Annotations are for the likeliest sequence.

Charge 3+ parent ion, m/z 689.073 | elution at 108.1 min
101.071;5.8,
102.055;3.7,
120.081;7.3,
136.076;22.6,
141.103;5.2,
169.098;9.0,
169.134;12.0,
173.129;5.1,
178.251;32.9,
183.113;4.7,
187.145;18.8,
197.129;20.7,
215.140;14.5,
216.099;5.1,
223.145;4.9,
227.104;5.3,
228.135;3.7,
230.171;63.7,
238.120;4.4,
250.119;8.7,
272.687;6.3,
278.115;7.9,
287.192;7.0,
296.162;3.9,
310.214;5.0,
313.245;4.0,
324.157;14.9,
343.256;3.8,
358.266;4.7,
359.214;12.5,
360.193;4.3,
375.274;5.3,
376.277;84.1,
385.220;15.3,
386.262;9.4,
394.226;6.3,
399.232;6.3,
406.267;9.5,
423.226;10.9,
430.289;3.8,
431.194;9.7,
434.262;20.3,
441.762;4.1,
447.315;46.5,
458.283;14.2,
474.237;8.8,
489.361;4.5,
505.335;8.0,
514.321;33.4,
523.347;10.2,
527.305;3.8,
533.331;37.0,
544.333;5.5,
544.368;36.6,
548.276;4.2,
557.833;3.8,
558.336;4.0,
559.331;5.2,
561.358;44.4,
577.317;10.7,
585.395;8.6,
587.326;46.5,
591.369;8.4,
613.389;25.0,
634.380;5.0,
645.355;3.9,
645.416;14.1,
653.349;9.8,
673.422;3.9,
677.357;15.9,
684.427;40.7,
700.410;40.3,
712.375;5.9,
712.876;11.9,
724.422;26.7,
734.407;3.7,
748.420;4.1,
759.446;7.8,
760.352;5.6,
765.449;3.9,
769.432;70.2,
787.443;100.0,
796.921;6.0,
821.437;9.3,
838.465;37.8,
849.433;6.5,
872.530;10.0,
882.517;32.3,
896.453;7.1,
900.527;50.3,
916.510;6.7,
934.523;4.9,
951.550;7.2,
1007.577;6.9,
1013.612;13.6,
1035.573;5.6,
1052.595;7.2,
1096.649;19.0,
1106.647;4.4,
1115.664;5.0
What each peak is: 102.055 [imm. E] | 136.076 [imm. Y] | 187.145 [internal IT-CO] | 197.129 [internal IT-H2O] | 215.140 [internal IT] | 228.135 [internal IN] | 230.171 [cleaved tag] | 250.119 [internal NY-CO] | 278.115 [internal NY] | 358.266 [y(1)-H2O] | 359.214 [b(1)] | 376.277 [y(1)] | 430.289 [a(2)] | 447.315 [y(2)] | 458.283 [b(2)] | 544.333 [y(3)-NH3] | 559.331 [a(3)] | 561.358 [y(3)] | 587.326 [b(3)] | 700.410 [b(4)] | 724.422 [y(4)] | 759.446 [a(5)] | 769.432 [b(5)-H2O] | 787.443 [b(5)] | 821.437 [y(5)-NH3] | 838.465 [y(5)] | 872.530 [a(6)] | 882.517 [b(6)-H2O] | 900.527 [b(6)] | 934.523 [y(6)-NH3] | 951.550 [y(6)] | 1013.612 [b(7)] | 1035.573 [y(7)-NH3] | 1052.595 [y(7)] | 1096.649 [b(8)-H2O]
Candidates:
* (tmt)-EVELSIITINYNAK(tmt), confident, 99%
Mods: a TMT 6/10/11-plex tag on the N-terminus and a TMT 6/10/11-plex tag on K14 | Chemical formula: C88[13C]8H159N19[15N]2O28 | Theoretical neutral mass: 2064.1873 Da | Intensity explained: 58% | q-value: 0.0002 | Protein match: Glycosyl transferase family 2 (Dhaf_4474, B8FWH8) | Order taken from the database: none

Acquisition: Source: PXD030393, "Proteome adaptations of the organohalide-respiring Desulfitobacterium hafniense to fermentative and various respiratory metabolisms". The sample material stems from Desulfitobacterium hafniense DCB-2. Experimental condition: strain: DCB-2; material: cells; extract: OFF-Gel peptide fraction; fraction: 02. Enzyme used for proteolysis: trypsin. Instrument: Orbitrap Fusion Lumos (fragmentation by HCD).